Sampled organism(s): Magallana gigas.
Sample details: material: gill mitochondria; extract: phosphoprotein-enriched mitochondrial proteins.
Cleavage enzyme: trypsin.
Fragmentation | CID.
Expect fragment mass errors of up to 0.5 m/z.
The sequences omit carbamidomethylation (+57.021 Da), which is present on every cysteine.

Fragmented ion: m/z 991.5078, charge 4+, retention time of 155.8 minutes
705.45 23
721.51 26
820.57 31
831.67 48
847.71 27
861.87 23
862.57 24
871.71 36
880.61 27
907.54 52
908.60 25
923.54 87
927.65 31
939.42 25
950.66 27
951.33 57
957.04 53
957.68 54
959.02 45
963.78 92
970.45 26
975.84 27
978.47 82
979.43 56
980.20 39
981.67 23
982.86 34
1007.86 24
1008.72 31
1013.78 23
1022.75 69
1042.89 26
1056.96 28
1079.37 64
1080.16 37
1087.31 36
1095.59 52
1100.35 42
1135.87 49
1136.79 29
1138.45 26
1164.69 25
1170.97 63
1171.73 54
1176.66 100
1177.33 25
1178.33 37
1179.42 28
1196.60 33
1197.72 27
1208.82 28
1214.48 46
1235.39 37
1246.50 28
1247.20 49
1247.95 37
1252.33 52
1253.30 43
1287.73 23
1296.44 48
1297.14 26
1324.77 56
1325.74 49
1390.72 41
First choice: LPLINDGYAVQSTSYALLAHINHFGATTSSDSTSGLIK (confidence 0.99)
Modifications: none | Calculated monoisotopic mass: 3962.0062 Da | Precursor mass error: -1.0 ppm | Bonds covered: 13 of 37 | Residues whose order the peaks leave open: L1-N5, D6-A9, V10-T13, S14-A16, A19-N22, H23-F24, G25-A26, T28-S29, S32-K38
Fragment matches:
ion	m/z
y20++	1022.75
y21++	1079.37
y14+	1324.77
b9+	957.68
y11+	1095.59
y9+	907.54
y14+ isotope	1325.74
y22++	1135.87
y25++	1296.44
b22++	1178.33
y12+	1196.60
y8+	820.57
y12+ isotope	1197.72
y33+++	1138.45
y9+ isotope	908.60
y7+	705.45